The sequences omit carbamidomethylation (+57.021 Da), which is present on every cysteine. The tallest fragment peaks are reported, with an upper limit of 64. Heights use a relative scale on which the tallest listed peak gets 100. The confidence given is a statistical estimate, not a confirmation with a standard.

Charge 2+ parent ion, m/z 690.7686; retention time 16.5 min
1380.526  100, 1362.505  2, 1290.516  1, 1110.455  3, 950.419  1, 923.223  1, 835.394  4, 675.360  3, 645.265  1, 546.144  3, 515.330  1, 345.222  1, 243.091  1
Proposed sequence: unidentified
Neutral mass: 1379.523 Da

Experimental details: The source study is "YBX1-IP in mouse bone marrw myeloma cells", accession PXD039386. The sample comes from Mus musculus. Recorded for this sample: material: bone marrow myeloma cells; treatment: immunoprecipitation with anti-YBX1 antibody; extract: YBX1 immunoprecipitate, in-gel trypsin digest. Proteolysis was carried out with trypsin. The peptide ions were fragmented by CID; the mass spectrometer was Q Exactive HF.